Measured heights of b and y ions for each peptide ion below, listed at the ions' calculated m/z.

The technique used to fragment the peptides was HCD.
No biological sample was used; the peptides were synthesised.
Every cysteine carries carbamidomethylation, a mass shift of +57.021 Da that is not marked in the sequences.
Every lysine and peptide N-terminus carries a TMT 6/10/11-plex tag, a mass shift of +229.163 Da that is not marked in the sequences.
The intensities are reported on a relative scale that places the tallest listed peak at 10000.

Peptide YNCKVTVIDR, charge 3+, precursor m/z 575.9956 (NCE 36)
175.119 / 10000 y1, 290.146 / 300 y2, 393.234 / 800 b1
403.230 / 500 y3, 502.298 / 300 y4, 507.276 / 400 b2
512.786 / 1899 b4(2+), 530.340 / 300 y7(2+), 562.320 / 1899 b5(2+)
603.346 / 800 y5, 610.355 / 500 y8(2+), 612.844 / 2900 b6(2+)
662.378 / 2700 b7(2+), 667.377 / 1300 y9(2+), 702.414 / 500 y6
718.920 / 1100 b8(2+), 776.434 / 7100 b9(2+)

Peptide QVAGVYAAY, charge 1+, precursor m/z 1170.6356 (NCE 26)
358.229 / 2300 b1, 457.297 / 3401 b2, 528.334 / 3899 b3
585.356 / 3501 b4, 684.424 / 10000 b5, 813.414 / 200 y8
847.488 / 7900 b6, 918.525 / 8901 b7, 989.562 / 7700 b8

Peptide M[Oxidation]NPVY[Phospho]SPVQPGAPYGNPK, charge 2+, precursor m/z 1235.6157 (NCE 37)
376.276 / 900 y1, 377.206 / 1300 b1, 473.328 / 10000 y2
491.249 / 1801 b2, 587.371 / 900 y3, 588.301 / 200 b3
644.393 / 1899 y4, 687.370 / 900 b4, 807.456 / 300 y5
904.509 / 5498 y6, 930.399 / 700 b5, 975.546 / 800 y7
1017.431 / 600 b6, 1032.568 / 500 y8, 1129.620 / 5000 y9
1213.553 / 400 b8, 1257.679 / 400 y10, 1341.611 / 500 b9
1453.800 / 700 y12, 1540.832 / 400 y13

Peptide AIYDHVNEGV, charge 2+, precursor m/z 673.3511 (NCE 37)
118.086 / 200 y1, 175.108 / 100 y2, 301.207 / 700 b1
304.150 / 100 y3, 414.291 / 1100 b2, 415.224 / 8701 b5(2+)
418.193 / 200 y4, 464.758 / 1200 b6(2+), 521.780 / 2300 b7(2+)
577.355 / 700 b3, 586.301 / 800 b8(2+), 614.812 / 400 b9(2+)
692.382 / 10000 b4, 829.441 / 2300 b5, 928.509 / 300 b6

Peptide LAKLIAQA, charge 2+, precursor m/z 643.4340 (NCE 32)
218.114 / 600 y2, 289.151 / 400 y3, 343.254 / 1400 b1
414.291 / 600 b2, 442.820 / 3501 b4(2+), 499.362 / 10000 b5(2+)
515.319 / 100 y5, 534.881 / 8398 b6(2+), 598.910 / 9902 b7(2+)
771.549 / 300 b3, 872.577 / 400 y6, 884.633 / 400 b4
943.614 / 1200 y7, 997.717 / 500 b5, 1068.755 / 500 b6

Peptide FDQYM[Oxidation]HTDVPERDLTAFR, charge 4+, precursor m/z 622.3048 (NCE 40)
175.119 / 5498 y1, 322.187 / 500 y2, 377.239 / 1000 b1
393.224 / 600 y3, 439.746 / 1300 y7(2+), 492.266 / 7500 b2
494.272 / 1300 y4, 519.599 / 400 y13(3+), 552.793 / 2400 y9(2+)
602.328 / 10000 y10(2+), 607.356 / 2900 y5, 620.324 / 8799 b3
642.282 / 500 b8(2+), 659.841 / 1801 y11(2+), 710.365 / 3201 y12(2+)
722.383 / 1700 y6, 778.894 / 1600 y13(2+), 783.387 / 5098 b4
930.423 / 900 b5